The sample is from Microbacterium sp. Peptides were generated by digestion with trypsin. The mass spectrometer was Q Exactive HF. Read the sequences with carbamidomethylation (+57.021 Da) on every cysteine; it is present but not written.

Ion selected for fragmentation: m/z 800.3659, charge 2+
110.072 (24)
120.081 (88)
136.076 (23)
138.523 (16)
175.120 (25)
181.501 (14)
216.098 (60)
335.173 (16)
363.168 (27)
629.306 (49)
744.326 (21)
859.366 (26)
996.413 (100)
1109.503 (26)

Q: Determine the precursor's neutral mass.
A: Subtract 1.00728 from the m/z and multiply the result by 2: 1598.717 Da.

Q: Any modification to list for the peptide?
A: Negative.

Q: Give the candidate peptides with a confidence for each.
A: SGAFQIHDDGFYSR
How sure: 0.99

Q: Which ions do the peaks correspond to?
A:
immonium H: 110.072
immonium F: 120.081
immonium Y: 136.076
y1: 175.120
b3: 216.098
a4: 335.173
b4: 363.168
y5: 629.306
y6: 744.326
y7: 859.366
y8: 996.413
y9: 1109.503

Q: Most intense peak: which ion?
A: The ion y8 accounts for m/z 996.413: the last 8 residues (HDDGFYSR), charge 1+.

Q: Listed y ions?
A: y1, y5, y6, y7, y8 and y9.

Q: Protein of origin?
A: Alanine racemase (MLI01_13190, A0A4Y4B828, Microbacterium maritypicum), residues 273 to 286 (shared; other genes: 3).